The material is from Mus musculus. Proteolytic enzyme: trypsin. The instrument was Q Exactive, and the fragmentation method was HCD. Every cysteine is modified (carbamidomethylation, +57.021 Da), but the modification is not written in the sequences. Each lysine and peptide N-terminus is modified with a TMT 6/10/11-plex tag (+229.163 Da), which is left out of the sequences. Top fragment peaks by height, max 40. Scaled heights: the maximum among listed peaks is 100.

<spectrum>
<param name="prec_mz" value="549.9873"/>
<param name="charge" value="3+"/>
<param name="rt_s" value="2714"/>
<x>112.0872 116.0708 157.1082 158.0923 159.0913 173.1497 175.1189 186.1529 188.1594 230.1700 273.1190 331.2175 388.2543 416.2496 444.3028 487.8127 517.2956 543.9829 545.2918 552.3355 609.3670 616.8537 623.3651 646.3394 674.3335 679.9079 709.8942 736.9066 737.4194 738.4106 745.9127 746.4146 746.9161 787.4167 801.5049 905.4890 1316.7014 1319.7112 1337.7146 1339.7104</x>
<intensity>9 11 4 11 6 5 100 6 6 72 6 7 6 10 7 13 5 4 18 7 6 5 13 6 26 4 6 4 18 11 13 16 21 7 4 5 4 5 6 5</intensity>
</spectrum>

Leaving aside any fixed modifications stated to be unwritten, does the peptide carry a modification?
None.

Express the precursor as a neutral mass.
The neutral mass is 1646.940 Da, from (m/z − 1.00728) × 3.

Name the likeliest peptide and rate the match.
WEELTKLDR - 99%

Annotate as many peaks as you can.
175.1189 -> y1, 230.1700 -> whole tag, 674.3335 -> b3, 737.4194 -> b8^2, 545.2918 -> b2, 487.8127 -> y6^2, 623.3651 -> b6^2, 158.0923 -> y1-NH3, 416.2496 -> b1, 112.0872 -> imm R-NH3, 787.4167 -> b4, 552.3355 -> y7^2, 646.3394 -> a3, 273.1190 -> y2-NH3, 388.2543 -> a1, 159.0913 -> imm W, 517.2956 -> a2, 616.8537 -> y8^2, 679.9079 -> b7^2, 157.1082 -> y1-H2O, 543.9829 -> parent-H2O^3

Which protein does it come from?
Synemin (Synm, Q70IV5), residues 540 to 548.